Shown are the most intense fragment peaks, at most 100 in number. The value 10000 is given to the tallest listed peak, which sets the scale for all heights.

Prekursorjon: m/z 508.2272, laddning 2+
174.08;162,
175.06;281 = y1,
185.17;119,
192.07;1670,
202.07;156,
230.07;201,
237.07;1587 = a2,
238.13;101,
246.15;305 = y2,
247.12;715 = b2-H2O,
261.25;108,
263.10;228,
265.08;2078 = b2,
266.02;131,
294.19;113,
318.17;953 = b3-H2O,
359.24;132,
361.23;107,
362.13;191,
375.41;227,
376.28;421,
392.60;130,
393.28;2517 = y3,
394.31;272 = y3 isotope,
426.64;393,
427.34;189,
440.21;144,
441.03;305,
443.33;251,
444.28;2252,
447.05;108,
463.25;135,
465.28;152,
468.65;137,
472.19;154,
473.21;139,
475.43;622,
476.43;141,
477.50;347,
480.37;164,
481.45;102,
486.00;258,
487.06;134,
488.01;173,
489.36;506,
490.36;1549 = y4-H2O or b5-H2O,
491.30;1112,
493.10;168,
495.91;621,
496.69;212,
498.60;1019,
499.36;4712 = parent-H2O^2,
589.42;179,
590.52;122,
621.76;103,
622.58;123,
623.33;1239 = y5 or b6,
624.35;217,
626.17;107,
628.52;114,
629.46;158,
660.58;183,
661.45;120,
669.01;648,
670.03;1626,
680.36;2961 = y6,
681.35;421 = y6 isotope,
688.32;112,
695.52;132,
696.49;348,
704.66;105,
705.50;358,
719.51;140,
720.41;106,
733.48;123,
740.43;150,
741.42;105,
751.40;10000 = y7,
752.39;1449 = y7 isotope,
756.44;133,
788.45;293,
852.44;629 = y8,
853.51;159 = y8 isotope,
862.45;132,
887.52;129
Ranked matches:
1. YTAGN(+0.98)DFAR (90%)
Calculated monoisotopic mass: 1014.4407 Da
Matched intensity: 61%
Cleavages seen: 6 of 8
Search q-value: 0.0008
From protein: Transcriptional attenuator, LytR family (SAMN02745229_04043, A0A1M6G871)
Residues: 350-358
Neutral mass: 1014.440 Da
Residues the ladder does not order: G4-D6

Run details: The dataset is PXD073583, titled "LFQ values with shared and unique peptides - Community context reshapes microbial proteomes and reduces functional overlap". Sample conditions: medium: YCFA medium. Proteins were cut into peptides with trypsin. Fragmentation was done with CID. Fragment tolerance: 0.5 m/z.